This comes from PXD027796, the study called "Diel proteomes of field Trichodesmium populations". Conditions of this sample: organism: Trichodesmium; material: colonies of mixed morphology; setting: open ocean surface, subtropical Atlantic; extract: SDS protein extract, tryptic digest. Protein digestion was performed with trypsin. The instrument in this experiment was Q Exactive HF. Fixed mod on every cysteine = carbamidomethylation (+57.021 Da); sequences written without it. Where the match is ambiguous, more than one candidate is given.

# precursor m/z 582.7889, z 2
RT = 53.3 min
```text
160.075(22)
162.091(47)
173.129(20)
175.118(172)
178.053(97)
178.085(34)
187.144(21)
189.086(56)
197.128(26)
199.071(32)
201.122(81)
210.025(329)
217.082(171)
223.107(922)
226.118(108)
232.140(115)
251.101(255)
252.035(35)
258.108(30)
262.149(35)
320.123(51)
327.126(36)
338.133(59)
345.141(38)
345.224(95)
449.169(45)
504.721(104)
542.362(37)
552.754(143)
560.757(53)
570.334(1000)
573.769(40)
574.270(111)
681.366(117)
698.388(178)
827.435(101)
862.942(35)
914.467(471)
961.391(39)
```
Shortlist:
  SYSEQPQIGR (confidence 90%)
Modified residues: none | Formula: C49H77N15O18 | Bond coverage: 7 of 9 | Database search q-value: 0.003 | Precursor neutral mass: 1163.563 Da
Marked peaks:
```text
160.075(22) (?)
162.091(47) (?)
173.129(20) (?)
175.118(172) (y1)
178.053(97) (?)
178.085(34) (?)
187.144(21) (?)
189.086(56) (internal-SE-CO)
197.128(26) (?)
199.071(32) (internal-SE-H2O)
201.122(81) (?)
210.025(329) (?)
217.082(171) (internal-SE)
223.107(922) (a2)
226.118(108) (internal-QP)
232.140(115) (y2)
251.101(255) (b2)
252.035(35) (?)
258.108(30) (internal-EQ)
262.149(35) (?)
320.123(51) (b3-H2O)
327.126(36) (internal-SEQ-H2O)
338.133(59) (b3)
345.141(38) (internal-SEQ)
345.224(95) (y3)
449.169(45) (b4-H2O)
504.721(104) (?)
542.362(37) (?)
552.754(143) (?)
560.757(53) (?)
570.334(1000) (y5)
573.769(40) (?)
574.270(111) (p-NH3++)
681.366(117) (y6-NH3)
698.388(178) (y6)
827.435(101) (y7)
862.942(35) (?)
914.467(471) (y8)
961.391(39) (?)
```